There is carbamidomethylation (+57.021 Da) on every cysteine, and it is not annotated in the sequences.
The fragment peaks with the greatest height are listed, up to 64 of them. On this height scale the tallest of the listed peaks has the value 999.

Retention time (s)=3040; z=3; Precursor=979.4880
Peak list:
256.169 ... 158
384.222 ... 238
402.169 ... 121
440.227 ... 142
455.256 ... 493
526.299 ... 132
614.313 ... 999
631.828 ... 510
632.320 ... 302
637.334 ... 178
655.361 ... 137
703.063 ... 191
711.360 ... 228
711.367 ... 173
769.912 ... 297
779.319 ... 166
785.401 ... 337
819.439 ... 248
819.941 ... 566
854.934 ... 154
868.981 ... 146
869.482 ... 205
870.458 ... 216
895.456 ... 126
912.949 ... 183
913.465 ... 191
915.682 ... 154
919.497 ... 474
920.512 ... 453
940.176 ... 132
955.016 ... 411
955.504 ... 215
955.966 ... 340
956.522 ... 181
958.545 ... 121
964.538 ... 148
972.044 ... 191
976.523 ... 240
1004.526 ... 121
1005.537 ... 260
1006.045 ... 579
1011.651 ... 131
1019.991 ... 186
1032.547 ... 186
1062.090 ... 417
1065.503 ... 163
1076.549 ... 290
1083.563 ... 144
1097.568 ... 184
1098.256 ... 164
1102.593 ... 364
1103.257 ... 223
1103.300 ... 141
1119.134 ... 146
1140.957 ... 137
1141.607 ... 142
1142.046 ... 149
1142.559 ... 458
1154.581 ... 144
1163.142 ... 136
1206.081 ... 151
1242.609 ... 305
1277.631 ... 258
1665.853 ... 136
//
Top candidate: [+43.0058]-LVQAAQMLQSDPYSVPARDYLIDGSR
Confidence: 0.40
Close rivals: something else [0.60]
Fragment matches:
- 631.828: y11(2+)
- 854.934: y15(2+)
- 955.966: y17(2+)
- 1019.991: y18(2+)
- 1076.549: y19(2+)
- 1142.046: y20(2+)
- 1206.081: y21(2+)
- 256.169: b2
- 384.222: b3
- 455.256: b4
- 526.299: b5
- 785.401: b7
- 637.334: b6-17
- 440.227: internal PARD

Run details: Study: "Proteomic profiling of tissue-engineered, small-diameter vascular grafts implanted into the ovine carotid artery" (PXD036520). Material from Ovis aries was analysed. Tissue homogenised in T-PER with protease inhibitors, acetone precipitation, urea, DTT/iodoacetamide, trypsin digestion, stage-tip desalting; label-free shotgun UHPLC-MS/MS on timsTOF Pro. Digestion: trypsin. Mass spectrometer used: timsTOF Pro.